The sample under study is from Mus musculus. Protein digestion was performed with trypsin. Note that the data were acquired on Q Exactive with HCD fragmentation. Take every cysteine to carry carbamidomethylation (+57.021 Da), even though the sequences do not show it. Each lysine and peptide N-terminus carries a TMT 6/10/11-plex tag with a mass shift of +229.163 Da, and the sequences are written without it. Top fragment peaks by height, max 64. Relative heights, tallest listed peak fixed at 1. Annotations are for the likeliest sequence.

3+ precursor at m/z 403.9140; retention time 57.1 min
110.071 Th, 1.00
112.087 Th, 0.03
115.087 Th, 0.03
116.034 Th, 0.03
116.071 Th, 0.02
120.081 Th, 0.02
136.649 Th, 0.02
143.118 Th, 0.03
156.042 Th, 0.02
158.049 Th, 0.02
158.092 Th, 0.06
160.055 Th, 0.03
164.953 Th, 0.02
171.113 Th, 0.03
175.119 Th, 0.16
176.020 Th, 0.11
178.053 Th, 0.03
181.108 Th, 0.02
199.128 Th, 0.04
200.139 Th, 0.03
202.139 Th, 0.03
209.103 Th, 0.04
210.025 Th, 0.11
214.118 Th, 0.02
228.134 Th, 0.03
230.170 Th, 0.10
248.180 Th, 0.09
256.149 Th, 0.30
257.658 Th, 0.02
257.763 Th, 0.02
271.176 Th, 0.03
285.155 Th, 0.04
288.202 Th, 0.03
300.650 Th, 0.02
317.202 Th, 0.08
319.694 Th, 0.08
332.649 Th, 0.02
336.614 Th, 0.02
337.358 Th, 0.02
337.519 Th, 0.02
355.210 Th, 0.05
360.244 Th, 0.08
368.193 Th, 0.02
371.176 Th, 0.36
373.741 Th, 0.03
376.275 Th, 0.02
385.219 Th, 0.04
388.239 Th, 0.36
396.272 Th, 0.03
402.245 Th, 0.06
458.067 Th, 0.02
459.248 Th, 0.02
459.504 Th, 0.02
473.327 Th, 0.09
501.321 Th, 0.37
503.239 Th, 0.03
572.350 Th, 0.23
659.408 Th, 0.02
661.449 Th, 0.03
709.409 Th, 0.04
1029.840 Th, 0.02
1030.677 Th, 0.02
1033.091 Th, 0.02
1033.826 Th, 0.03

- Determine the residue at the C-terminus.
  Arginine (R)

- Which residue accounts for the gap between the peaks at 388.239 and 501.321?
  For a gap of 113.082, the match is leucine or isoleucine (L/I), with residue mass 113.084.

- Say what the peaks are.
  y1+ = 175.119; y2+ = 288.202; y3+ = 402.245; y5+ = 572.350; b1+ = 317.202; b2+ = 388.239; b3+ = 501.321; b4++ = 319.694; b5++ = 355.210; y1-NH3+ = 158.092; y2-NH3+ = 271.176; y3-NH3+ = 385.219; a2+ = 360.244; a3+ = 473.327; int. AV-CO = 143.118; int. AV = 171.113; int. HA-CO = 181.108; int. NL-CO = 200.139; int. HA = 209.103; int. VN = 214.118; int. NL = 228.134; int. AVN = 285.155; immonium H = 110.071; immonium R-NH3 = 112.087; cleaved tag = 230.170

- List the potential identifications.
  SAIHAVNLR [0.99]

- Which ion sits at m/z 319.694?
  m/z 319.694, ion b4++, the first 4 residues (SAIH), charge 2+.

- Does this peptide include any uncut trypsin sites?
  None were missed.